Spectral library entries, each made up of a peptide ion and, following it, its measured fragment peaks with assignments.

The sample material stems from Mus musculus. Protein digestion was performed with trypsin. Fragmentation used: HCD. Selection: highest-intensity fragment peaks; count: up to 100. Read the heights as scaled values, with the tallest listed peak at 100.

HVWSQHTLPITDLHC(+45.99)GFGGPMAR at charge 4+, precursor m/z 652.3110
143.118 8
171.113 7
175.119 7 y1
178.227 12
183.149 12 internal LP-CO
207.113 7
209.140 37 a2
211.144 12 internal LP
217.082 8 internal TD
233.165 7
235.108 8
237.135 42 b2
239.095 7
251.150 9 internal LH
261.160 7
288.203 14
299.171 18
332.197 7
345.140 6
355.070 9
359.029 17
374.187 9
388.185 29 b6(2+)
401.708 7
415.707 9
416.696 23
427.219 23 internal PITD
429.089 11
429.704 49 b7-H2O(2+)
430.089 17
431.087 9
438.709 51 b7(2+)
472.249 11
473.237 9
481.252 6
486.246 18 b8-H2O(2+)
487.721 7
495.251 11 b8(2+)
500.282 9
525.303 7
531.271 6 y5
539.723 19 y10(2+)
539.916 11 y15(3+)
540.216 10
540.296 8
568.346 11
588.292 23 y6
596.263 22 y11(2+)
597.335 57
620.294 7 b5-H2O
638.303 15 b5
639.383 10
643.306 7
643.798 6
647.807 13 precursor-H2O(4+)
648.058 17 precursor-NH3(4+)
648.308 25 precursor-NH3(4+) iso1
677.363 9 internal PITDLH
699.351 18 b12-H2O(2+)
704.303 21 y13(2+)
708.357 25 b12(2+)
735.359 14 y7
753.368 6
757.423 11
760.844 6 y14(2+)
761.343 7 y14(2+) iso1
778.401 6
785.032 7
785.366 13
790.703 14 y21(3+)
792.385 60 y8
792.898 22
800.372 6 y15-H2O(2+)
806.409 9
809.370 100 y15(2+)
841.931 15
842.432 18
865.912 20 y16(2+)
869.446 10
873.480 22
876.464 15
892.482 15
892.984 27
906.465 8
916.430 8 y17(2+)
925.460 10
940.471 11
940.969 15
941.379 74 y9
971.491 6 b8-H2O
974.434 31
975.425 10
989.504 11 b8
1043.585 12
1069.514 15 b9-NH3
1078.436 25 y10
1156.546 6
1179.581 7
1191.516 8 y11
1407.597 9 y13
Est. probability: 0.99

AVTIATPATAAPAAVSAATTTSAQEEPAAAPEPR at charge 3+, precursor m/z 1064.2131
169.097 9 internal PA
171.113 7 b2
173.093 4 internal AT
175.119 6 y1
178.224 6
187.145 6 internal TI-CO
215.140 6 internal TI
240.134 17 internal AAP
252.135 6 internal ATP-H2O
254.149 18 b3-H2O
255.146 7 y2-NH3
268.166 5 internal TIA-H2O
270.145 8 internal ATP
272.160 10 b3
272.173 56 y2
286.176 8 internal TIA
311.171 8 internal AAPA
325.188 7
339.202 14 internal PAAV
341.182 10 internal ATPA
343.199 6
357.214 5
367.234 21 b4-H2O
369.215 5
380.194 4
384.225 7
385.244 12 b4
387.225 4 internal TIAT
394.210 7
408.226 6 internal PAAAP
410.243 3
412.219 23 internal PATAA
422.241 9
426.234 12 internal PAAVS
428.289 4 a5
438.270 10 b5-H2O
440.250 16
444.247 5
456.281 18 b5
458.263 6
481.243 4 y4-NH3
483.258 5
495.257 6
497.276 5
498.267 76 y4
512.310 4
513.269 7
521.309 9
529.336 6 a6
539.319 30 b6-H2O
557.329 22 b6
568.309 6
569.304 58 y5
580.310 4
582.325 6
584.303 2
595.333 5
639.349 5
640.342 12 y6
651.347 14
665.364 2
669.358 4
734.387 5
750.416 9
752.396 5
808.430 100 y8
819.437 5
837.448 7
851.468 5
879.497 6 b10-H2O
890.475 4
897.506 5 b10
937.472 32 y9
950.528 11 b11-H2O
968.544 7 b11
979.524 7
1048.512 5 y10-H2O
1062.559 6
1066.513 32 y10
1080.572 6
1112.561 4
1163.609 6
1176.563 6 y11-H2O
1177.548 10 y11-NH3
1194.574 37 y11
1246.648 6
1265.610 36 y12
1317.653 2 y28(2+)
1334.643 2 y13-H2O
1352.643 41 y13
1415.672 6
1453.689 31 y14
1554.736 20 y15
1619.762 3
1655.787 22 y16
1709.822 3
1726.820 11 y17
1797.873 7 y18
1867.893 4
1884.894 19 y19
Est. probability: 0.99